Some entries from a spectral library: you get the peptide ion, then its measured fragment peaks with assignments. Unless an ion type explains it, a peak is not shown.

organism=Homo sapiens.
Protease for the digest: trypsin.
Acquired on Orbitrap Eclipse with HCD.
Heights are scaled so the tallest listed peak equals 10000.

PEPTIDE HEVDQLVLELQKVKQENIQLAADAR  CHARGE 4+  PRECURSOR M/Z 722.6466
Mz:110.07 intensity:2040 id:Imm-H
Mz:175.12 intensity:1266 id:y1
Mz:242.15 intensity:1389 id:int. QL
Mz:243.14 intensity:1572 id:int. LE
Mz:246.16 intensity:10000 id:y2
Mz:249.10 intensity:936 id:b2-H2O
Mz:267.11 intensity:2644 id:b2
Mz:361.68 intensity:1166 id:b6^2
Mz:363.70 intensity:947 id:y7-H2O^2
Mz:411.21 intensity:1715 id:b7^2
Mz:432.22 intensity:2133 id:y4
Mz:467.75 intensity:1453 id:b8^2
Mz:481.20 intensity:942 id:b4
Mz:503.26 intensity:7148 id:y5
Mz:609.26 intensity:4463 id:b5
Mz:616.34 intensity:9272 id:y6
Mz:677.71 intensity:1102 id:b17^3
Mz:727.38 intensity:1721 id:y7-NH3
Mz:728.39 intensity:1349 id:y13^2
Mz:744.40 intensity:8242 id:y7
Mz:766.42 intensity:1581 id:b13^2
Mz:792.45 intensity:2161 id:y14^2
Mz:821.42 intensity:7515 id:b7
Mz:847.97 intensity:1844 id:y15-NH3^2
Mz:856.48 intensity:1738 id:y15^2
Mz:857.48 intensity:2305 id:y8
Mz:913.02 intensity:1373 id:y16^2
Mz:913.52 intensity:1906 id:y16^2 M+1
Mz:934.51 intensity:2386 id:b8
Mz:971.52 intensity:1288 id:y9
Mz:977.55 intensity:1849 id:y17^2
Mz:1034.08 intensity:3201 id:y18^2
Mz:1063.55 intensity:3789 id:b9
Mz:1083.63 intensity:1208 id:y19^2
Mz:1176.64 intensity:1144 id:b10
Mz:1228.64 intensity:990 id:y11
Probability correct: 99%

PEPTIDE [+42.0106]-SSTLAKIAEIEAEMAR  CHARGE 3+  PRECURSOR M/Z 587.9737
Mz:175.12 intensity:1858 id:y1
Mz:199.07 intensity:617 id:b2-H2O
Mz:200.14 intensity:792 id:int. AK
Mz:201.09 intensity:799 id:int. AE
Mz:215.14 intensity:851 id:int. TL
Mz:243.14 intensity:829 id:int. EI
Mz:246.16 intensity:1414 id:y2
Mz:300.12 intensity:1864 id:b3-H2O
Mz:313.23 intensity:684 id:int. LAK
Mz:318.13 intensity:981 id:b3
Mz:377.20 intensity:2754 id:y3
Mz:413.21 intensity:1627 id:b4-H2O
Mz:431.22 intensity:1544 id:b4
Mz:442.27 intensity:1068 id:int. KIAE
Mz:502.26 intensity:1498 id:b5
Mz:506.24 intensity:3801 id:y4
Mz:577.28 intensity:10000 id:y5
Mz:630.84 intensity:786 id:y11^2
Mz:666.36 intensity:1188 id:y12^2
Mz:688.31 intensity:1039 id:y6-H2O
Mz:706.33 intensity:9131 id:y6
Mz:722.90 intensity:528 id:y13^2
Mz:723.40 intensity:692 id:y13^2 M+1
Mz:743.44 intensity:1781 id:b7
Mz:814.48 intensity:2271 id:b8
Mz:819.41 intensity:2959 id:y7
Mz:943.52 intensity:4004 id:b9
Mz:948.46 intensity:1892 id:y8
Mz:1019.49 intensity:2937 id:y9
Mz:1132.58 intensity:1643 id:y10
Probability correct: 99%